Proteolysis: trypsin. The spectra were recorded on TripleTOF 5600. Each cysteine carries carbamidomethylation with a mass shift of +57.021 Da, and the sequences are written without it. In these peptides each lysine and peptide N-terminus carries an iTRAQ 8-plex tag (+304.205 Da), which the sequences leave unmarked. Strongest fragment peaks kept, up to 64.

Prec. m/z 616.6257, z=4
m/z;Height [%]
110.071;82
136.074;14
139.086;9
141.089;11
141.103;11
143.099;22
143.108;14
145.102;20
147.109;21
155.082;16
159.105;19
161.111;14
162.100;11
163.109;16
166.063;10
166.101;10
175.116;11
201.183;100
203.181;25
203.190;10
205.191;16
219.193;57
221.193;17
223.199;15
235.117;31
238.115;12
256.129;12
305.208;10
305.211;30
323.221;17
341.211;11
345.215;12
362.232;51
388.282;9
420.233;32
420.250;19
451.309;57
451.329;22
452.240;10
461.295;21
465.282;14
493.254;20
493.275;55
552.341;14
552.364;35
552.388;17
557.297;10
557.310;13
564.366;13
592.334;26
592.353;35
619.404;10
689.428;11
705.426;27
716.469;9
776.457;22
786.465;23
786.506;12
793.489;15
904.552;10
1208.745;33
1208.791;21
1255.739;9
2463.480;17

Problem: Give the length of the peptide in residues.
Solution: 15 residues long.

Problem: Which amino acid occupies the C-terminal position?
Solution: K, that is, lysine.

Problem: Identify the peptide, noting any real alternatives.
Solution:
  GMVLAKPGTITPHTK (confidence 0.99)

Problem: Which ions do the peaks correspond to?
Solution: y2 552.364; y3 689.428; y3(2+) 345.215; y4 786.465; y9 1255.739; b1 362.232; b2 493.275; b3 592.334; b4 705.426; b5 776.457; b6 1208.745; a2 465.282; parent 2463.480; int. PGT 256.129; immonium H 110.071; cleaved tag 305.211

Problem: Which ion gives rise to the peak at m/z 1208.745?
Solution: The peak at m/z 1208.745 is b6: the first 6 residues (GMVLAK), charge 1+.

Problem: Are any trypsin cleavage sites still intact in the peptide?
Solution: No missed cleavages.

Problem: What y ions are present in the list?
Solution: y2, y3, y4 and y9.

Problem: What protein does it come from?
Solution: Elongation factor Tu (Ahy_B03g068713, A0A445AB33), residues 380 to 394; it is shared, with other genes numbering 2.